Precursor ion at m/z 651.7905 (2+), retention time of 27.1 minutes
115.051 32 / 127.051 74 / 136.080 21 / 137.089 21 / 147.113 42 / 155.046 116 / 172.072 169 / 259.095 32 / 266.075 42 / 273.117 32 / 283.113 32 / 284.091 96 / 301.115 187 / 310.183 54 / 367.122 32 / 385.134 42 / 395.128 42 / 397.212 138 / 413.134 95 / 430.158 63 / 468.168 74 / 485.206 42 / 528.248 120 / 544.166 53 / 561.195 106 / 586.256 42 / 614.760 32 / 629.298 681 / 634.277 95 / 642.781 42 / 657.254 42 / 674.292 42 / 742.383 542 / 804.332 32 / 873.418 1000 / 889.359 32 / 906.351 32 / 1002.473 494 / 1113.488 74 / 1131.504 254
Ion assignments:
mz,ion
147.113,y1
397.212,y3
528.248,y4
629.298,y5
742.383,y6
873.418,y7
1002.473,y8
1131.504,y9
172.072,b2
301.115,b3
430.158,b4
561.195,b5
674.292,b6
1113.488,y9-H2O
614.760,y10-NH3++
155.046,b2-NH3
284.091,b3-NH3
413.134,b4-NH3
544.166,b5-NH3
657.254,b6-NH3
889.359,b8-NH3
273.117,a3
642.781,precursor-H2O++
259.095,int(EE)
Match: GNEEMITMSYK (secure)
Modified residues: none; Error: +2.5 ppm; Matched intensity: 86%; Backbone bonds with an ion: 8 of 10; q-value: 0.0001; Measured neutral mass: 1301.566 Da; Residues the ladder does not order: G1-N2, S9-Y10

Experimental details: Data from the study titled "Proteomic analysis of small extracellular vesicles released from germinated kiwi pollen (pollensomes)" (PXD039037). Material from Actinidia chinensis was analysed. Sample details: material: extracellular vesicles from pollen; treatment: germinated pollen; medium: germination medium (10% sucrose, boric acid, calcium nitrate). Proteins were subjected to digestion with trypsin. Tandem mass spectra were obtained on TripleTOF 6600.